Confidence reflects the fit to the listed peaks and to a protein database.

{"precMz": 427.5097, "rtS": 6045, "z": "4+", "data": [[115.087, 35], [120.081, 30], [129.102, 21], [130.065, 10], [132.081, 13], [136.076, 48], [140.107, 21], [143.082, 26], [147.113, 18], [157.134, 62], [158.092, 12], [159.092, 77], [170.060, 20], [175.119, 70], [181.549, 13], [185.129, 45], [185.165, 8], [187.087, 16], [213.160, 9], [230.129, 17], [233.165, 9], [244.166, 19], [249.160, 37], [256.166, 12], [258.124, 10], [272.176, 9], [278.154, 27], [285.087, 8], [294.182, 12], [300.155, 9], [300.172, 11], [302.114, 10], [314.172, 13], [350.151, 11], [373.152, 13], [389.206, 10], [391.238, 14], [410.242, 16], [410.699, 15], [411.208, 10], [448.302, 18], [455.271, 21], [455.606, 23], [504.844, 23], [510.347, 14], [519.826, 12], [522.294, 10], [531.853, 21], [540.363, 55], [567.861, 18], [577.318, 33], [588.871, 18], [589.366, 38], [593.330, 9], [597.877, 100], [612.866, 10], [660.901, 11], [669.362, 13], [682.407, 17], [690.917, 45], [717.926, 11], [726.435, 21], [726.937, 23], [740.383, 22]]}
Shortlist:
- LAAAWDALIVRPVRR, 99%
Calculated monoisotopic mass: 1706.0104 Da
Share of listed intensity explained: 56%
Source protein: ADP-dependent glucokinase (ADPGK, Q9BRR6)
Location: 57-71
Taxon: Homo sapiens
Neutral mass: 1706.010 Da
Order not fixed by the main ion series: L1-A2, I9-R14
Fragment ions:
* 597.88 = y(10)++
* 159.09 = imm. W
* 175.12 = y(1)+
* 157.13 = a(2)+
* 540.36 = y(9)++
* 690.92 = y(11)++
* 185.13 = b(2)+
* 589.37 = y(10)-NH3++
* 115.09 = int AA-CO
* 143.08 = int AA
* 504.84 = y(8)++
* 726.94 = y(12)++ M+1
* 726.44 = y(12)++
* 531.85 = y(9)-NH3++
* 588.87 = y(10)-H2O++
* 448.30 = y(7)++
* 682.41 = y(11)-NH3++
* 230.13 = int AW-CO
* 373.15 = int AWD
* 256.17 = b(3)+
* 158.09 = y(1)-NH3+
* 717.93 = y(12)-NH3++
* 258.12 = int AW
* 302.11 = int WD
* 213.16 = int IV
* 300.16 = int DAL
* 185.17 = int IV-CO

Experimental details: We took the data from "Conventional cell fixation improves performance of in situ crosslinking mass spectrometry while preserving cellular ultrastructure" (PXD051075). Species listed for the study: Escherichia coli and Homo sapiens. The sample: strain: A549; material: cells; treatment: 4% formaldehyde fixation; dose: 1 mM labeling reagent; time: 30 min labeling; medium: Ham's F-12K with 10% FBS. Digestion of the proteins employed trypsin. Recorded with HCD fragmentation (instrument: Orbitrap Eclipse).